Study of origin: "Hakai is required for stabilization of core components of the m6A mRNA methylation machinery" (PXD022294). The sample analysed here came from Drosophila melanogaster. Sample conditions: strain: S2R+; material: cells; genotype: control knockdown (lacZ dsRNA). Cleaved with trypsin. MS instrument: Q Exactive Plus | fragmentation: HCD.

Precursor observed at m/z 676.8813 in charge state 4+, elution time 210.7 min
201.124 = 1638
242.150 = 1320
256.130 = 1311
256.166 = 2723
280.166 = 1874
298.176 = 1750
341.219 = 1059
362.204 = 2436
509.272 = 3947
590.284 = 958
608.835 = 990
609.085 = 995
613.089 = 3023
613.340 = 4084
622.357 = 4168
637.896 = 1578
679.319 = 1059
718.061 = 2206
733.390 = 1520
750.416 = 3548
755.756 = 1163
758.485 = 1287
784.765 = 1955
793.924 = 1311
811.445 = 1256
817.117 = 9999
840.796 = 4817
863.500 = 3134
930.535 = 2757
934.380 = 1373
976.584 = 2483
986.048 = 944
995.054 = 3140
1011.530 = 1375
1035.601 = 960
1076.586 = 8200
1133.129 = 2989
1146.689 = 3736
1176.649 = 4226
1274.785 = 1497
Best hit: AIAPSIYENDDIKKGILLQLFGGTK, probability 0.99
Modifications: none; Mass error: +4.2 ppm; Protein: DNA replication licensing factor MCM4 (dpa, Q26454); Protein positions: 467-491; Taxon: Drosophila melanogaster; Neutral mass: 2703.496 Da; Residues whose order the peaks leave open: A1-I2, N9-D11, I12-K13, G15-I16, G22-K25
Assignments: y_22^3 = 817.12, y_19^2 = 1076.59, y_23^3 = 840.80, y_21^2 = 1176.65, y_6 = 622.36, y_22^4+i = 613.34, y_5 = 509.27, y_11 = 1146.69, y_7 = 750.42, y_18^2 = 995.05, y_8 = 863.50, y_22^4 = 613.09, y_20^2 = 1133.13, y_17^2 = 930.54, b_3 = 256.17, y_9 = 976.58, y_4 = 362.20, y_19^3 = 718.06, y_21^3 = 784.77, int(PSI-H2O) = 280.17, int(PSI) = 298.18, int(SI) = 201.12, y_12^2 = 637.90, y_7-NH3 = 733.39, y_12 = 1274.79, int(LQ) = 242.15, int(APS) = 256.13, y_14^2 = 758.49, y_20^3 = 755.76, int(PSIYE) = 590.28, y_18-H2O^2 = 986.05